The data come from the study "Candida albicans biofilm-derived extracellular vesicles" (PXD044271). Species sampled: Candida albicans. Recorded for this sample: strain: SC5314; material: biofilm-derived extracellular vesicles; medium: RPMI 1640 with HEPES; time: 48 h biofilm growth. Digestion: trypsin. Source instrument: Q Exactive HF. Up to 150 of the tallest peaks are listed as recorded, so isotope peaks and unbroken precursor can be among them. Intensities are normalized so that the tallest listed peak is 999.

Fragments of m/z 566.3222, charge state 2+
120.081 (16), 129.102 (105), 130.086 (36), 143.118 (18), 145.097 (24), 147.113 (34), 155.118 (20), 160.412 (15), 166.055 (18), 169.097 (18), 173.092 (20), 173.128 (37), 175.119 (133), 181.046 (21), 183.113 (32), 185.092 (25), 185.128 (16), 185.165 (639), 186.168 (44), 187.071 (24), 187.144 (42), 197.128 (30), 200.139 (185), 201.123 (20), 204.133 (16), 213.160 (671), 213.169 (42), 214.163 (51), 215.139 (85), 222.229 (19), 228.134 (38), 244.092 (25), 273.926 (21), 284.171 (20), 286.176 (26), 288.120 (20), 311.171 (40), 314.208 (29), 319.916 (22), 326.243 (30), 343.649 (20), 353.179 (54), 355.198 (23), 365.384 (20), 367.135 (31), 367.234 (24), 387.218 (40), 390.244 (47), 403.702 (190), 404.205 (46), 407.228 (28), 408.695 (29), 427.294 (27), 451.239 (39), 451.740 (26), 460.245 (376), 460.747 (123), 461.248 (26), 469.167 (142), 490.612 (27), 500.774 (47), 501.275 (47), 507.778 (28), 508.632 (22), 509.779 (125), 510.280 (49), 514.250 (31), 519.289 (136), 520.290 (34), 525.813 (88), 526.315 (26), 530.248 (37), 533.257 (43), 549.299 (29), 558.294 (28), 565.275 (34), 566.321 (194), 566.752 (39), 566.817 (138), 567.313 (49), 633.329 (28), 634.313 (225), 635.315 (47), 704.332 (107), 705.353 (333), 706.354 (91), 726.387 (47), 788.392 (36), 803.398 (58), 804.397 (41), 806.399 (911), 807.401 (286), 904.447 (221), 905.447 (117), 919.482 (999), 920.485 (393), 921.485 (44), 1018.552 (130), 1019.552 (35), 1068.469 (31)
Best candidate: IVITADESKR 0.99
Modified residues: none
Formula: C48H86N14O17
Calculated monoisotopic mass: 1130.6295 Da
Intensity explained: 74%
Bonds covered: 8 of 9
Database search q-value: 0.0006
Residues whose order the peaks leave open: S8-K9
Fragment matches:
m/z 145.097: internal TA-CO
m/z 173.092: internal TA
m/z 175.119: y1
m/z 185.165: a2
m/z 186.168: a2 13C
m/z 187.071: internal AD
m/z 187.144: internal IT-CO
m/z 197.128: internal IT-H2O
m/z 213.160: b2
m/z 214.163: b2 13C
m/z 215.139: internal IT
m/z 286.176: internal ITA
m/z 288.120: internal TAD
m/z 314.208: internal VIT
m/z 326.243: b3
m/z 353.179: y6++
m/z 390.244: y3
m/z 403.702: y7++
m/z 404.205: y7++ 13C
m/z 427.294: b4
m/z 451.239: y8-H2O++
m/z 451.740: y8-H2O++ 13C
m/z 460.245: y8++
m/z 460.747: y8++ 13C
m/z 461.248: y8++ 13C2
m/z 500.774: y9-H2O++
m/z 501.275: y4-H2O
m/z 509.779: y9++
m/z 510.280: y9++ 13C
m/z 519.289: y4
m/z 520.290: y4 13C
m/z 566.321: p++
m/z 634.313: y5
m/z 635.315: y5 13C
m/z 705.353: y6
m/z 706.354: y6 13C
m/z 788.392: y7-H2O
m/z 806.399: y7
m/z 807.401: y7 13C
m/z 919.482: y8
m/z 920.485: y8 13C
m/z 921.485: y8 13C2
m/z 1018.552: y9
m/z 1019.552: y9 13C